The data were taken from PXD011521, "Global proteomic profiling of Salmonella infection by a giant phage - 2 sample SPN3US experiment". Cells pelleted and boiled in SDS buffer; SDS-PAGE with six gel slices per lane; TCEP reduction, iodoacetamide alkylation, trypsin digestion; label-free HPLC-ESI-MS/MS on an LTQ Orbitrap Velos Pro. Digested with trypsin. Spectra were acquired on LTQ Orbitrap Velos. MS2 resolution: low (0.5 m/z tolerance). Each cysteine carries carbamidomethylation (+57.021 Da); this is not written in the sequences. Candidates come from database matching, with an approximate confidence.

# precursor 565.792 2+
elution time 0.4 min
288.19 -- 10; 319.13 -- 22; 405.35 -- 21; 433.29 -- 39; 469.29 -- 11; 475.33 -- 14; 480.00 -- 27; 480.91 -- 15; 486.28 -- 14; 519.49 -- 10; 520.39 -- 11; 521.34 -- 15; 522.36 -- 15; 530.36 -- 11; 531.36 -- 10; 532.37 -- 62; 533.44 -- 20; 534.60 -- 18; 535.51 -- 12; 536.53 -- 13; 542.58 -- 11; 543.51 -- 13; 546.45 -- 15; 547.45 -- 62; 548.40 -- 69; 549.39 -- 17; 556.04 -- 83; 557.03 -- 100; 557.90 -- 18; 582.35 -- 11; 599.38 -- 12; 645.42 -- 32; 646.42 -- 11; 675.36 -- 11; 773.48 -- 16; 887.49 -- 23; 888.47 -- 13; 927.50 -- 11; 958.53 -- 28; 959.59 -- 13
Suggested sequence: TAANQLGGVDGK, 0.99
Mods: none
Formula: C46H79N15O18
Peak annotations: 319.13 = y3, 469.29 = b5-NH3, 475.33 = y5, 480.00 = y10²⁺, 486.28 = b5, 532.37 = y6, 533.44 = y6+i, 557.03 = precursor-H2O²⁺, 582.35 = b6-NH3, 599.38 = b6, 645.42 = y7, 646.42 = y7+i, 773.48 = y8, 887.49 = y9, 888.47 = y9+i, 927.50 = b10, 958.53 = y10, 959.59 = y10+i